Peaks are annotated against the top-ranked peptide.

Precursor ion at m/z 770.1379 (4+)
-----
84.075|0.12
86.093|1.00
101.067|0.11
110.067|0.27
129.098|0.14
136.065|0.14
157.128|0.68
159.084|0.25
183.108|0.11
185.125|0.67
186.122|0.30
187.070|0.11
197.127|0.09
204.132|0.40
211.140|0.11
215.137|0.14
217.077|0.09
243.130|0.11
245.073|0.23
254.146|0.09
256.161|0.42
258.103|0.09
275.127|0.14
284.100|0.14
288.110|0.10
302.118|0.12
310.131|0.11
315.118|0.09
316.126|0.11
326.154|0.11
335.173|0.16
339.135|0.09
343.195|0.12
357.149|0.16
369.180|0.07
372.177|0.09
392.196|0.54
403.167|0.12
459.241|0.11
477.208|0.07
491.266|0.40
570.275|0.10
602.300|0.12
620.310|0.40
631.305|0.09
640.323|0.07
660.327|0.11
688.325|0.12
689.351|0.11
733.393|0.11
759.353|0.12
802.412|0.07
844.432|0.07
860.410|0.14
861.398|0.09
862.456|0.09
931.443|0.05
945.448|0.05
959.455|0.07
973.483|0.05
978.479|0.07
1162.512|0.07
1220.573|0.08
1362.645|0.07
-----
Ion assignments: {"86.093": "a1", "157.128": "a2", "185.125": "b2", "186.122": "y2-H2O", "187.070": "int. AD", "204.132": "y2", "215.137": "int. EL-CO", "217.077": "int. DE-CO", "243.130": "int. EL", "245.073": "int. DE", "256.161": "b3", "275.127": "int. HH", "302.118": "int. DW", "335.173": "y3", "343.195": "int. AAIS", "372.177": "int. ELE", "392.196": "y4", "403.167": "int. DWT", "459.241": "int. HHAI", "491.266": "y5", "602.300": "y6-H2O", "620.310": "y6", "733.393": "y7", "844.432": "y8-H2O", "862.456": "y8", "959.455": "y9-H2O", "1220.573": "y12"}
Proposed peptide: LAAISDWTAENVHHAIQATADELEVGMGK 90%
Modifications: none
Calculated monoisotopic mass: 3076.4924 Da
Bonds covered: 10 of 28
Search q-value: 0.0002

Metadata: Digestion of the proteins employed trypsin.